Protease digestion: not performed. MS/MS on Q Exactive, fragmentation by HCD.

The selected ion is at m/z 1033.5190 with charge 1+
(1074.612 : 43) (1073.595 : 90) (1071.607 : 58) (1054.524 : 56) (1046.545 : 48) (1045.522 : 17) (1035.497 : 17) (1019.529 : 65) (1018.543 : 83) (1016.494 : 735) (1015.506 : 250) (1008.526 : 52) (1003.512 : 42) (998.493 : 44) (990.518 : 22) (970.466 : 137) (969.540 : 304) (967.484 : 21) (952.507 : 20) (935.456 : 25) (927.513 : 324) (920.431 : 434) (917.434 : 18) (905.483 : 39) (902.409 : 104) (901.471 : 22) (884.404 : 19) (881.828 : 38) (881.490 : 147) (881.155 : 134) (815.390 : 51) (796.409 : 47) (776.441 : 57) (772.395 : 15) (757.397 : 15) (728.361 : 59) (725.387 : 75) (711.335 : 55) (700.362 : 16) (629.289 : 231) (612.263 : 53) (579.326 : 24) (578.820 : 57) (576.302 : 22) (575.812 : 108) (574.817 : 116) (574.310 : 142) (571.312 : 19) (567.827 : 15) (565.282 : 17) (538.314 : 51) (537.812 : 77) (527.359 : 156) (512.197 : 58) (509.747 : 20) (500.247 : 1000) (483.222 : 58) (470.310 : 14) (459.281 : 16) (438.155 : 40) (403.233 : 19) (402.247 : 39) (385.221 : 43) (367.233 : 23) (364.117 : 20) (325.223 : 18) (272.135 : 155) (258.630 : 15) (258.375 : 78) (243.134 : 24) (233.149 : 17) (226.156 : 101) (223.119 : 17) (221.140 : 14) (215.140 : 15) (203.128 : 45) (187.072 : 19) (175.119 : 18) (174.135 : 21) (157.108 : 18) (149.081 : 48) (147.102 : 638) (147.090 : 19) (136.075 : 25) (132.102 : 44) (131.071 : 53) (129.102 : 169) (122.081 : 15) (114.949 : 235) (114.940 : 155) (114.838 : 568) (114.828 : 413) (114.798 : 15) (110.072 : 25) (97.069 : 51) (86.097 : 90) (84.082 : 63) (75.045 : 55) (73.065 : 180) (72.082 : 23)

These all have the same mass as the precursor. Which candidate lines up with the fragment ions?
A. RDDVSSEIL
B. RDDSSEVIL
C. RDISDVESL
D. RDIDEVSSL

The answer is RDIDEVSSL, option D. The counts of b and y ions that match are 3 for A, 3 for B, 5 for C and 7 for D.

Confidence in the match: high
Matched peaks:
* 132.102 = y1
* 272.135 = b2
* 385.221 = b3
* 500.247 = b4
* 629.289 = b5
* 728.361 = b6
* 815.390 = b7
* 483.222 = b4-NH3
* 612.263 = b5-NH3
* 711.335 = b6-NH3
* 884.404 = b8-H2O
* 700.362 = a6
* 1015.506 = precursor-H2O
* 1016.494 = precursor-NH3
* 72.082 = imm. V
* 86.097 = imm. L/I